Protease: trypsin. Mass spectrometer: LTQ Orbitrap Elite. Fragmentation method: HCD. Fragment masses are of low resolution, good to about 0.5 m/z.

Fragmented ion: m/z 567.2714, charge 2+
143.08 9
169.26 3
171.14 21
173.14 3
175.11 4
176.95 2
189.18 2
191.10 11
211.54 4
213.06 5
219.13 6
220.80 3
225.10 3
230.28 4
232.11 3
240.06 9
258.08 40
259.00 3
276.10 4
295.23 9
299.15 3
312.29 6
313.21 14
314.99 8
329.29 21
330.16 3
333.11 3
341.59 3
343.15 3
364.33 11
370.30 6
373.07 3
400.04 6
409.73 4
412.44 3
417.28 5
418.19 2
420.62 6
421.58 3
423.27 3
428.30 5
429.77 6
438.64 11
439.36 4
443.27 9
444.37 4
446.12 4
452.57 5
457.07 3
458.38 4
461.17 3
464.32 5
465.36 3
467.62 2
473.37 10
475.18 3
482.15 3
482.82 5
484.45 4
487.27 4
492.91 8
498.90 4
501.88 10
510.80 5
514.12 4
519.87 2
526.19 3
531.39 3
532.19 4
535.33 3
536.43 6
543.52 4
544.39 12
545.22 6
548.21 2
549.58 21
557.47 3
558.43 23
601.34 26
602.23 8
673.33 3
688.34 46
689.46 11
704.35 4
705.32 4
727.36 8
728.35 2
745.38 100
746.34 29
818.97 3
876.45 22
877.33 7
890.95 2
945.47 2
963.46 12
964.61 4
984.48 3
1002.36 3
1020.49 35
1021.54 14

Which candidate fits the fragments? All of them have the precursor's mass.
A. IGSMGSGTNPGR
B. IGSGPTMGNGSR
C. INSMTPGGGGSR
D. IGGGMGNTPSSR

A. b and y ions that find a matching peak: 18 for A, 13 for B, 8 for C and 9 for D.

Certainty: 0.99
Fragment matches: 143.08 a2; 171.14 b2; 175.11 y1; 230.28 a3; 232.11 y2; 240.06 b3-H2O; 258.08 b3; 329.29 y3; 364.33 y8-H2O 2+; 428.30 b5-H2O; 438.64 y9 2+; 443.27 y4; 444.37 y4 M+1; 473.37 y10-H2O 2+; 501.88 y11-H2O 2+; 544.39 y5; 558.43 precursor-H2O 2+; 601.34 y6; 602.23 y6 M+1; 673.33 b8-H2O; 688.34 y7; 689.46 y7 M+1; 727.36 y8-H2O; 745.38 y8; 746.34 y8 M+1; 876.45 y9; 877.33 y9 M+1; 945.47 y10-H2O; 963.46 y10; 964.61 y10 M+1; 1020.49 y11; 1021.54 y11 M+1